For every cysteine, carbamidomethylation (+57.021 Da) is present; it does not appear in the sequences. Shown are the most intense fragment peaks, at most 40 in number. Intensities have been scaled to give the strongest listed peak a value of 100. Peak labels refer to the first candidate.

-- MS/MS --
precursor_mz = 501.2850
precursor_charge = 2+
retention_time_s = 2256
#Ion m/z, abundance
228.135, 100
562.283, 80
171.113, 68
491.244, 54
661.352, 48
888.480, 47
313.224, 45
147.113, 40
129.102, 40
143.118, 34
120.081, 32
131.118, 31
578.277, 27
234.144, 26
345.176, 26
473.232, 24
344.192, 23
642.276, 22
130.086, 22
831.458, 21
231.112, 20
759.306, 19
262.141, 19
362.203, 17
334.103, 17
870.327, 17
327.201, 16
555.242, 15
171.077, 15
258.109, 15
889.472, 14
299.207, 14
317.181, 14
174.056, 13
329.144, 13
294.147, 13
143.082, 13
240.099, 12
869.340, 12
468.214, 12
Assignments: [(147.11, "y1+ +K"), (234.14, "y2+ +S"), (362.20, "y3+ +Q"), (491.24, "y4+ +E"), (562.28, "y5+ +A"), (661.35, "y6+ +V"), (831.46, "y8+ +GL"), (888.48, "y9+ +G"), (171.11, "b2+ +IG"), (228.14, "b3+ +G"), (129.10, "y1-H2O+"), (130.09, "y1-NH3+"), (344.19, "y3-H2O+"), (345.18, "y3-NH3+"), (473.23, "y4-H2O+"), (143.12, "a2+"), (240.10, "EQ-H2O internal"), (258.11, "EQ internal"), (327.20, "GGLV internal"), (329.14, "AEQ internal")]
Peptide candidates:
- IGGLVAEQSK - 0.99
Chemical formula: C43H76N12O15 | Precursor error: +0.1 ppm | Bonds covered: 9 of 9 | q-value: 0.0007

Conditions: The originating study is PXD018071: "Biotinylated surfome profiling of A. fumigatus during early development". The sample originates from Aspergillus fumigatus CEA10. Surface biotinylation, bead disruption, PBS then SDS extraction, streptavidin enrichment, trypsin/Lys-C digestion, nanoLC Q Exactive HF data-dependent MS2 (Top15), two analytical replicates. Sample conditions: strain: CEA10; extract: SDS buffer extract. Enzyme: trypsin. Data acquired on Q Exactive HF.